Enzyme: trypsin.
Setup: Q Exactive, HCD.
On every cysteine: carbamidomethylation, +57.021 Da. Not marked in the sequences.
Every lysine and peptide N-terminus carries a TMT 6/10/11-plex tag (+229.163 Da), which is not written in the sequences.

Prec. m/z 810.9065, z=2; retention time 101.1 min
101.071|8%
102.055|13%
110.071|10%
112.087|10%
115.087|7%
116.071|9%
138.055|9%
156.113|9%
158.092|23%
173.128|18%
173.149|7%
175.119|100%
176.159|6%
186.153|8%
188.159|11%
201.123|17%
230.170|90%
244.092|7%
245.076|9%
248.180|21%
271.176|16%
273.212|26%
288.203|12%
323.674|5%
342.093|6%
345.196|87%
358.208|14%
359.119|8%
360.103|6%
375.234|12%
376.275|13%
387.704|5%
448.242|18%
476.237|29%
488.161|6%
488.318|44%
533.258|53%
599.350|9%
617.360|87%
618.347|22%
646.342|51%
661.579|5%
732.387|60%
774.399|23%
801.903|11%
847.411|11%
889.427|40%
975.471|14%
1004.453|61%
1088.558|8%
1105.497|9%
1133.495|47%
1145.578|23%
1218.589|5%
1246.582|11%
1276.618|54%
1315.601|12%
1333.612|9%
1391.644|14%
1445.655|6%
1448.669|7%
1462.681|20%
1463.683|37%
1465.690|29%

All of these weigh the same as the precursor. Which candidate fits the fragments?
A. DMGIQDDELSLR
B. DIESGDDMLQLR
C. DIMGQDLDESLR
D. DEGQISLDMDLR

A, which is DMGIQDDELSLR. Matched b and y ions by option: 21 for A, 5 for B, 13 for C and 6 for D.

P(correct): 99%
Assigned peaks:
101.071	imm(Q)
102.055	imm(E)
112.087	imm(R-NH3)
158.092	y1-NH3
173.128	LS-CO internal
175.119	y1
201.123	LS internal
230.170	intact tag
244.092	QD internal
245.076	DE internal
271.176	y2-NH3
288.203	y2
342.093	DDE-H2O internal
345.196	b1
358.208	y3-NH3
359.119	QDD internal
360.103	DDE internal
375.234	y3
448.242	a2
476.237	b2
488.161	QDDE internal
488.318	y4
533.258	b3
599.350	y5-H2O
617.360	y5
618.347	a4
646.342	b4
732.387	y6
774.399	b5
801.903	parent-H2O 2+
847.411	y7
889.427	b6
975.471	y8
1004.453	b7
1088.558	y9
1105.497	a8
1133.495	b8
1145.578	y10
1218.589	a9
1246.582	b9
1276.618	y11
1315.601	b10-H2O
1333.612	b10